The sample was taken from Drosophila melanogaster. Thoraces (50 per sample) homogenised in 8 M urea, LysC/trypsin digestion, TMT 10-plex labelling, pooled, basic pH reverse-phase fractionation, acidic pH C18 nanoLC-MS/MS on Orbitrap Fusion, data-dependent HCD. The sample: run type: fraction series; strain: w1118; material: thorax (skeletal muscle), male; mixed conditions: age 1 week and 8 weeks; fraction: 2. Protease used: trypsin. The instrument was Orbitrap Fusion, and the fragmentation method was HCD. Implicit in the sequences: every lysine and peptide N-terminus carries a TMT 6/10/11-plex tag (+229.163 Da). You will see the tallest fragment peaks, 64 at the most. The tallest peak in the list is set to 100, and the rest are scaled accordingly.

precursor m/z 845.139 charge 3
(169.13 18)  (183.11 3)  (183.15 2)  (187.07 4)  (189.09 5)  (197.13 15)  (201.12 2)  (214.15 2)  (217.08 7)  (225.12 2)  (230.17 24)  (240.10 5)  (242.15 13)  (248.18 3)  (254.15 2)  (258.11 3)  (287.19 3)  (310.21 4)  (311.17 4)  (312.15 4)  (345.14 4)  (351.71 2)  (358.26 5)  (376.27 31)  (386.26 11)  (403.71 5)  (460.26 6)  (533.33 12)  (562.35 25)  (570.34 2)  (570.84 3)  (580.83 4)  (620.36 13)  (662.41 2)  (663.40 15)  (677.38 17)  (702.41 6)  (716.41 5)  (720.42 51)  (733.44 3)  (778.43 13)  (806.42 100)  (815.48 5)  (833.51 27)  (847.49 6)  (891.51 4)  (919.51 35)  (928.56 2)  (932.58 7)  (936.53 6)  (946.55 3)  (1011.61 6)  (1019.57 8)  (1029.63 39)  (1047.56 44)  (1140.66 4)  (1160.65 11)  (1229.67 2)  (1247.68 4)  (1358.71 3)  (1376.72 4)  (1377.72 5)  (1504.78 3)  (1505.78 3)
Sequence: GVFSGELQLSEQPVLGTWK
Probability: 99%
Elemental formula: C111[13C]8H187N25[15N]2O33 | Theoretical neutral mass: 2532.3994 Da | Matched intensity: 91% | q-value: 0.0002
Assignments: 376.27: y1 +K, 562.35: y2 +W, 663.40: y3 +T, 720.42: y4 +G, 833.51: y5 +L, 932.58: y6 +V, 1029.63: y7 +P, 287.19: b1 +G, 386.26: b2 +V, 533.33: b3 +F, 620.36: b4 +S, 677.38: b5 +G, 806.42: b6 +E, 919.51: b7 +L, 1047.56: b8 +Q, 1160.65: b9 +L, 1247.68: b10 +S, 1376.72: b11 +E, 1504.78: b12 +Q, 702.41: y4-H2O, 351.71: y4-H2O(2+), 1011.61: y7-H2O, 1140.66: y8-NH3, 570.34: y8-H2O(2+), 1229.67: b10-H2O, 1358.71: b11-H2O, 358.26: a2, 778.43: a6, 891.51: a7, 1019.57: a8, 169.13: internal PV-CO, 183.11: internal LS-H2O, 187.07: internal GE, 189.09: internal SE-CO, 197.13: internal PV, 201.12: internal LS, 214.15: internal LQ-CO, 217.08: internal SE, 240.10: internal EQ-H2O, 242.15: internal LQ, 258.11: internal EQ, 310.21: internal PVL, 345.14: internal SEQ, 230.17: intact tag, 570.84: y8-H2O(2+) iso1, 1377.72: b11 iso1, 1505.78: b12 iso1